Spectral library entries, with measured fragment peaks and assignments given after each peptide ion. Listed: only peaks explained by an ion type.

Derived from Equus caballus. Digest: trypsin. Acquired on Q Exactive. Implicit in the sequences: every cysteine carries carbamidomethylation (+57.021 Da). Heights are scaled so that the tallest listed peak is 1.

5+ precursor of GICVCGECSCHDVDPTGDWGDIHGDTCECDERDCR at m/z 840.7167
133.043/0.719 [imm. C(cam)]
143.118/0.539 [a2]
159.092/0.208 [imm. W]
171.113/0.203 [b2]
175.119/0.062 [y1]
199.108/0.041 [internal PT]
218.059/0.066 [internal CG]
232.112/0.822 [internal CV-CO]
251.150/0.036 [internal IH]
253.093/0.045 [internal HD]
256.129/0.027 [internal PTG]
260.106/0.262 [internal CV]
298.097/0.022 [internal CH]
314.135/0.024 [internal DPT]
318.123/0.033 [y2-NH3]
331.143/0.491 [b3]
335.150/1.000 [y2]
347.102/0.112 [internal CGE]
359.135/0.050 [internal GDW]
371.156/0.166 [internal DPTG]
401.178/0.053 [internal DER]
420.137/0.068 [internal CVC]
423.199/0.024 [internal GDIH]
430.213/0.054 [b4]
450.177/0.040 [y3]
467.189/0.074 [internal HDVD]
500.156/0.032 [internal SCHD]
505.693/0.030 [y7 2+]
507.133/0.034 [internal CGEC]
606.279/0.022 [y4]
608.234/0.024 [y14 3+]
735.321/0.235 [y5]
758.263/0.022 [y11 2+]
1400.499/0.124 [y10]
1572.547/0.184 [y12]
1709.607/0.183 [y13]
1822.693/0.105 [y14]
1937.708/0.028 [y15]
1994.740/0.120 [y16]
2180.815/0.032 [y17]
2352.873/0.037 [y19]
2550.969/0.111 [y21]
Confidence: 99%